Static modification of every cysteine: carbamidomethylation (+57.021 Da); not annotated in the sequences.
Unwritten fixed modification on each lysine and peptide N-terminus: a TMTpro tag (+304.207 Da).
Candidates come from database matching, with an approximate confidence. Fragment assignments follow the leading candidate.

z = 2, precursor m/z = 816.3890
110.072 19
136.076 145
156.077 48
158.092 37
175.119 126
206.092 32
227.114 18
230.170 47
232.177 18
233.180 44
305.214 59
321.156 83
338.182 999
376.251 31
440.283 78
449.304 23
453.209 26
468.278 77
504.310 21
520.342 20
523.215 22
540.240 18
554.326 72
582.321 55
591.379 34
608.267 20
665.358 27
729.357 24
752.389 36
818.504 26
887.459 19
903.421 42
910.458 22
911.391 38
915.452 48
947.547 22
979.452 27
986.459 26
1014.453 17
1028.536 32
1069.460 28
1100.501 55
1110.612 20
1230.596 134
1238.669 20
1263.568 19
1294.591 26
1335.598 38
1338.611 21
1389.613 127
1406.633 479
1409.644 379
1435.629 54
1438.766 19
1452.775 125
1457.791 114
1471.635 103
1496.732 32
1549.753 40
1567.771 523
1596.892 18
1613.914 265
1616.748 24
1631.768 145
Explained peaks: y1 at 175.12, y2 at 338.18, y3 at 453.21, y4 at 540.24, y7 at 903.42, b1 at 468.28, b2 at 582.32, b3 at 729.36, b5 at 979.45, b8 at 1294.59, y1-17 at 158.09, y2-17 at 321.16, y4-17 at 523.22, y8-64 at 986.46, y9-64 at 1100.50, b3-64 at 665.36, b4-64 at 752.39, b5-64 at 915.45, b6-64 at 1028.54, b8-64 at 1230.60, a1 at 440.28, a2 at 554.33, prec at 1631.77, immonium Y at 136.08, cleaved tag at 305.21
Proposed sequence: YNM[+15.9949]SYISDYR
Est. probability: 99%
Mods: oxidation on M3
Calculated mass: 1630.7622 Da
Mass error: +0.8 ppm
Bond coverage: 8 of 9
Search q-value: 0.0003
Protein: Leukocyte elastase inhibitor (LOC103051813, A0A9F5IG69)
Residues: 204-213

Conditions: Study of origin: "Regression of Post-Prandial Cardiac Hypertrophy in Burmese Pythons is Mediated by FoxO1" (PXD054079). The biological material was derived from Python bivittatus. Recorded for this sample: material: heart ventricle tissue; mixed: pooled feeding timepoints (TMT multiplex). Digestion: trypsin. Data acquired on Q Exactive HF-X. Fragments with a clear isotope pattern were recalculated as singly charged ions.